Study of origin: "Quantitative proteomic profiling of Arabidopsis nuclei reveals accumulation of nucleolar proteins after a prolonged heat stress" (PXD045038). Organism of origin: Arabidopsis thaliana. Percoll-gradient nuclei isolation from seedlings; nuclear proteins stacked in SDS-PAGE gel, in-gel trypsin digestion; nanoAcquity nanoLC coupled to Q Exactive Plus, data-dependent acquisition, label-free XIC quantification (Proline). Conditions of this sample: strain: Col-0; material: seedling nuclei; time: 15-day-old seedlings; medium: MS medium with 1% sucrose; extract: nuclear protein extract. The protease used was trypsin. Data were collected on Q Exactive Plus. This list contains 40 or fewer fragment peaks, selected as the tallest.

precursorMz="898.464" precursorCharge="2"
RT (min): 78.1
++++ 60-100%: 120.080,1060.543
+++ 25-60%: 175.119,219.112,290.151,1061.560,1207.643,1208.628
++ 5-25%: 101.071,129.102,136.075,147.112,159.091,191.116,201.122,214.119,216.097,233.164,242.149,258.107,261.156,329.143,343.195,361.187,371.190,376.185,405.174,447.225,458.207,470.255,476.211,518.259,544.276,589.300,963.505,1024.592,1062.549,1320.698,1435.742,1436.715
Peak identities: 175.12 y1, 963.51 y8, 1060.54 y9, 1207.64 y10, 1320.70 y11, 1435.74 y12, 219.11 b2, 290.15 b3, 361.19 b4, 476.21 b5, 589.30 b6, 458.21 b5-18, 191.12 a2, 214.12 internal-AAA, 258.11 internal-AAD, 371.19 internal-AADI, 376.19 internal-DIF, 447.23 internal-ADIF, 120.08 imm(F), 159.09 imm(W)
Possible identities:
* FAAADIFPGFGWILDR | 0.99
PTMs: none; Formula: C88H122N20O21; Calculated monoisotopic mass: 1794.9093 Da; Intensity explained: 64%; Cleavages seen: 8 of 15; Precursor neutral mass: 1794.913 Da